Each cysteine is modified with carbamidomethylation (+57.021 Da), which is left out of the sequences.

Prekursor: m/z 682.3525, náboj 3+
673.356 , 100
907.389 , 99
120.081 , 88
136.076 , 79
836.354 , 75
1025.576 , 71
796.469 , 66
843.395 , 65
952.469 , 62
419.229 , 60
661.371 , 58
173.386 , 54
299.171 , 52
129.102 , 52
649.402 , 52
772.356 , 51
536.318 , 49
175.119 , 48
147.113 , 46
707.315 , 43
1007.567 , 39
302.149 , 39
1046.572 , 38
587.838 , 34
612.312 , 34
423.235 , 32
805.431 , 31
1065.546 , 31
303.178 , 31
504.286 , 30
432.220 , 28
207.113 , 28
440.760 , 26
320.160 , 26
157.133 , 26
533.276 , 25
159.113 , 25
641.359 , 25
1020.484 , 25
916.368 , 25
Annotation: 175.119 [y1]; 303.178 [y2]; 432.220 [y3]; 707.315 [y5]; 836.354 [y6]; 907.389 [y7]; 1020.484 [y8]; 423.235 [b4]; 536.318 [b5]; 649.402 [b6]; 796.469 [b7]; 1025.576 [b9]; 772.356 [y6-CH4SO]; 843.395 [y7-CH4SO]; 1007.567 [b9-H2O]; 504.286 [b9-H2O++]; 159.113 [a2]; 120.081 [imm. F]
Leading candidate: SVVHILFTQIAEQM[Oxidation]EQR
Assignment confidence: 99%
Runners-up: n/a
Mods: oxidation on M14 | Formula: C89H145N25O28S | Mass error: -2.7 ppm | Intensity explained: 49% | Cleavages seen: 11 of 16 | Precursor neutral mass: 2044.036 Da

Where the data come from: Sample details: organism: human gut microbiota; material: fecal microbes (stool). Proteolytic enzyme: trypsin. The mass spectrometer used was Orbitrap Fusion, with HCD as the fragmentation method.